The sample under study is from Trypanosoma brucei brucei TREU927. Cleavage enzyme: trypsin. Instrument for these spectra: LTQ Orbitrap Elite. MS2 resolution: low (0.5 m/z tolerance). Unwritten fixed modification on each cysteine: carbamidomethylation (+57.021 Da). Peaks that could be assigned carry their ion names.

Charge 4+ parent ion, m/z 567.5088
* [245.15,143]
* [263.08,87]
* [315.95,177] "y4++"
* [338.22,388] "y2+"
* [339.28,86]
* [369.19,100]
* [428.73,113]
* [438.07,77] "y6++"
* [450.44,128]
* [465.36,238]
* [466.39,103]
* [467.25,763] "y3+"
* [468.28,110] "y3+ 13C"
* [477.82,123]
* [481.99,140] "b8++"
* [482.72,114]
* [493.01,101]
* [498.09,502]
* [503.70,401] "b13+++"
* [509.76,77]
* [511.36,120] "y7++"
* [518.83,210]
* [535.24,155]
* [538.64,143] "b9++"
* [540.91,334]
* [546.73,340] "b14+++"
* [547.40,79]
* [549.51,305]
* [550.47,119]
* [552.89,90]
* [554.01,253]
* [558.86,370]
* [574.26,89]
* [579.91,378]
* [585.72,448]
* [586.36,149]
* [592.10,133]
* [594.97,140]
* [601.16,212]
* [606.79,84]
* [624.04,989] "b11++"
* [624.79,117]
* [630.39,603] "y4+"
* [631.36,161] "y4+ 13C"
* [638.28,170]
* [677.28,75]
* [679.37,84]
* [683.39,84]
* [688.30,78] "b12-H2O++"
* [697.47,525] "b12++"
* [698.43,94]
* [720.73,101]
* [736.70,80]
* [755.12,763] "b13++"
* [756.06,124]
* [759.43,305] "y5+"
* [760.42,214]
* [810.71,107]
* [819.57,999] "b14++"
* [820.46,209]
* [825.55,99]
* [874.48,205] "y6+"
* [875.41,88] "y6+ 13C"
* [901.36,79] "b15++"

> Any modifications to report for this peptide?
No.

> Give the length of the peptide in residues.
The peptide is 18 residues long.

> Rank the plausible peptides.
DSHFHPIQIGNFDEYEYR (99%)

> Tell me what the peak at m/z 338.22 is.
m/z 338.22 corresponds to y2+, i.e. the last 2 residues (YR), charge 1+.

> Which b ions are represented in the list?
b8, b9, b11, b12, b13, b14 and b15.